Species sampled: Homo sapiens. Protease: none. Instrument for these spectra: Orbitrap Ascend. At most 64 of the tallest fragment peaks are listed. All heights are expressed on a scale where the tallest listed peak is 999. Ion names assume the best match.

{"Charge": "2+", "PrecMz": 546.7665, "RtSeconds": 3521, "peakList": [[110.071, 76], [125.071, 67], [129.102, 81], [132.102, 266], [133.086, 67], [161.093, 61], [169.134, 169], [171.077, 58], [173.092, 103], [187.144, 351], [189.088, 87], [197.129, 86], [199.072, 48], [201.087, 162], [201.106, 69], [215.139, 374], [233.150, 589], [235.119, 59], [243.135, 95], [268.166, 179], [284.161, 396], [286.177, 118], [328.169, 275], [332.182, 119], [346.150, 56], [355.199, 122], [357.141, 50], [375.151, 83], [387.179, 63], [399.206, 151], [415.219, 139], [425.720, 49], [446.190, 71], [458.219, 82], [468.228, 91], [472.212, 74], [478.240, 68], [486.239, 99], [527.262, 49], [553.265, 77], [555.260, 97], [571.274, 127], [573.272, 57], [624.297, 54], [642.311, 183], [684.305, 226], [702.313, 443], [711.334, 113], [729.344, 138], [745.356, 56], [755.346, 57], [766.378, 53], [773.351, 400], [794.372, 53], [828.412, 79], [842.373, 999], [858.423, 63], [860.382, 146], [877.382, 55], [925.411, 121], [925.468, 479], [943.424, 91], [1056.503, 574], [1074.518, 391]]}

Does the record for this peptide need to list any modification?
No modification to report.

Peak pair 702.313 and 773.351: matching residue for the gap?
The residue mass of alanine (A) is 71.037, which matches the gap of 71.038.

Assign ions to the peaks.
132.102: y1 +L
233.150: y2 +T
328.169: b3 +MPV
399.206: b4 +A
486.239: b5 +S
573.272: b6 +S
702.313: b7 +E
773.351: b8 +A
860.382: b9 +S
215.139: y2-H2O
468.228: b5-H2O
555.260: b6-H2O
684.305: b7-H2O
755.346: b8-H2O
842.373: b9-H2O
943.424: b10-H2O
201.106: a2
745.356: a8
161.093: int(ST-CO)
169.134: int(PV-CO)
171.077: int(ST-H2O)
173.092: int(EA-CO)
189.088: int(ST)
197.129: int(PV)
201.087: int(EA)
268.166: int(PVA)
355.199: int(PVAS)
375.151: int(ASSE)
571.274: int(PVASSE)

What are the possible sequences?
MPVASSEASTL - 90%; alternatively PMVASSEASTL - 10%

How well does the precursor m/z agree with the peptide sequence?
With a calculated m/z of 546.7657, the error comes to +1.4 ppm.

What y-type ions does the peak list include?
y1 and y2.

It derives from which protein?
Mucin-17 (MUC17, Q685J3), residues 521 to 531.

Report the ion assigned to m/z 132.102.
It is y1 at m/z 132.102: the last residue (L), charge 1+.